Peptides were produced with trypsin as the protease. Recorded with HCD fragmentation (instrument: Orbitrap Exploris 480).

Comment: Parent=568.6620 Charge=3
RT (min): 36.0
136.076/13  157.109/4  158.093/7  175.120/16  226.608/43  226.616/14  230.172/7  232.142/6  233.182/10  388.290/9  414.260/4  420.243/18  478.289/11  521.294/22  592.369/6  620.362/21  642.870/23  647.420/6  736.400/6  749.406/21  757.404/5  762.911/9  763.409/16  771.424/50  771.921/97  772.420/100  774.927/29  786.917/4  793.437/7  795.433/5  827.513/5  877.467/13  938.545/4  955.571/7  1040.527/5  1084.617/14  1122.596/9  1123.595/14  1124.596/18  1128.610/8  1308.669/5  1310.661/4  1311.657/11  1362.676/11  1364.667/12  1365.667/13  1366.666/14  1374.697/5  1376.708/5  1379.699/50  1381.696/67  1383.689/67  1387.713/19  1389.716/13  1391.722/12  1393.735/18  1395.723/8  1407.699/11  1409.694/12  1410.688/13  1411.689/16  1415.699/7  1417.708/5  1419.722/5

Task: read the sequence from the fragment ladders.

Neutral precursor mass: 1702.964 Da, from m/z 568.6620 at charge 3+.

Reading from the C-terminal end, the y series starts at water plus a proton (19.018):
y1 175.120: +156.102 = R
y2 232.142: +57.022 = G
y4 827.513: +595.371 = perhaps K(+304.21) + Y (order unknown)
y5 955.571: +128.058 = Q
y6 1084.617: +129.046 = E
Interval from the last y ion to the full peptide (MH+): 619.35 = an unread stretch

From a start of one proton (1.007), the b ions read from the N-terminal end:
b1 420.243: +419.236 = D with the terminal +304.21
b2 521.294: +101.051 = T
b3 620.362: +99.068 = V
b4 749.406: +129.044 = E
b5 877.467: +128.061 = Q
b6 1040.527: +163.060 = Y
(MH+ - H2O) less the final b ion: 645.43 = an unread stretch

Joining the ladders at b 1040.527 and y 232.142: 432.31 = K(+304.21)

The matched sequence, [TMTpro]-DTVEQYK[TMTpro]GR, has a theoretical mass of 1702.950 Da.

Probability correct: 99%
Interpreted peaks: 136.076 immonium Y; 157.109 y1-H2O; 158.093 y1-NH3; 175.120 y1; 232.142 y2; 414.260 y4++; 420.243 b1; 478.289 y5++; 521.294 b2; 592.369 a3; 620.362 b3; 642.870 y8++; 647.420 y3-NH3; 749.406 b4; 827.513 y4; 877.467 b5; 938.545 y5-NH3; 955.571 y5; 1040.527 b6; 1084.617 y6